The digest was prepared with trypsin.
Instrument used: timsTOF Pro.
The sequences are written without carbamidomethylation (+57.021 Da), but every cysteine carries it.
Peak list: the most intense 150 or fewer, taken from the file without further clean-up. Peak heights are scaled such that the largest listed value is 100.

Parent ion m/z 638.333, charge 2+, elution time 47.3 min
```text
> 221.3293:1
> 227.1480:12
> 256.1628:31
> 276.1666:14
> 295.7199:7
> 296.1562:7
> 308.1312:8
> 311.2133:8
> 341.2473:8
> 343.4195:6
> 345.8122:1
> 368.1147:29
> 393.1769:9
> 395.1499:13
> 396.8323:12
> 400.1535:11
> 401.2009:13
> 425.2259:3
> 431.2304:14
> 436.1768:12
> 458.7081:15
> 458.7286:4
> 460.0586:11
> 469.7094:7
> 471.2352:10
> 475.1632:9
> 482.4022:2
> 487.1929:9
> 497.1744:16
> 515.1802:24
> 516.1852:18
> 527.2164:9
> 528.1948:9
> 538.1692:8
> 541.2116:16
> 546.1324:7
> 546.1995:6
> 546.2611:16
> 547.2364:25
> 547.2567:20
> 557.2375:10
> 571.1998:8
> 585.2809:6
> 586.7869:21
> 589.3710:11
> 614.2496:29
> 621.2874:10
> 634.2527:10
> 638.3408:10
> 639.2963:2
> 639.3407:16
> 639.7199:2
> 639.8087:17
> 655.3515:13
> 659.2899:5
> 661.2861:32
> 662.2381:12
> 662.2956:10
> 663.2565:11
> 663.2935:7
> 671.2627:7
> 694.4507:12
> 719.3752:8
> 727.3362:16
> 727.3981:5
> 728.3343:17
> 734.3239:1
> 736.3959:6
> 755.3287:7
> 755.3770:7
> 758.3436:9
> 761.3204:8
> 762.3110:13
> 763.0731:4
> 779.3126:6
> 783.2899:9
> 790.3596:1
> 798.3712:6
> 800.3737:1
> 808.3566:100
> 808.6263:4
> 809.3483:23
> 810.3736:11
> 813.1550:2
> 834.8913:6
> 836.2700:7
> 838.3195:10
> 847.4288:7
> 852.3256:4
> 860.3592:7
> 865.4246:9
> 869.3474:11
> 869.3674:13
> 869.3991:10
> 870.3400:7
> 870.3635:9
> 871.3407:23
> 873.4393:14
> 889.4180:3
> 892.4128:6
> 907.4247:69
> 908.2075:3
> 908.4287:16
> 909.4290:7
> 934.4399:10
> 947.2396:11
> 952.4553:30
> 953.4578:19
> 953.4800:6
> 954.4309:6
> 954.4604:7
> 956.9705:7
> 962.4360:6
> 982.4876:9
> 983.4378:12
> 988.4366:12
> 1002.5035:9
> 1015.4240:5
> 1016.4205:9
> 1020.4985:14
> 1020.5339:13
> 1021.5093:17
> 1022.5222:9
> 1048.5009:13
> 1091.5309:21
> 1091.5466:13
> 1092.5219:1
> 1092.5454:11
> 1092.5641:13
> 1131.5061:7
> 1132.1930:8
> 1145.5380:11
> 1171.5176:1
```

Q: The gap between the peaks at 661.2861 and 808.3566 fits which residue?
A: The observed gap, 147.0705, agrees with the residue mass of phenylalanine (F), 147.0684.

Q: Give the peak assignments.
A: 546.2611 y4, 661.2861 y5 +D, 808.3566 y6 +F, 907.4247 y7 +V, 1020.4985 y8 +I, 1091.5466 y9 +A, 256.1628 b3 +LAA, 982.4876 b9, 276.1666 y2-18, 889.4180 y7-18, 1002.5035 y8-18, 1145.5380 y10-17, 425.2259 b8-18(2+), 368.1147 int. DHD, 515.1802 int. FDHD, 662.2956 y5 13C, 663.2935 y5 13C2, 908.4287 y7 13C, 909.4290 y7 13C2, 1021.5093 y8 13C, 1092.5454 y9 13C

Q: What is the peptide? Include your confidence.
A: LAAIVFDHDFK
Certainty: very high

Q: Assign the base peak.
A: m/z 808.3566 is assigned as y6, that is, the last 6 residues (FDHDFK), charge 1+.

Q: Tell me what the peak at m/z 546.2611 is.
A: m/z 546.2611 is due to y4, that is, the last 4 residues (HDFK), charge 1+.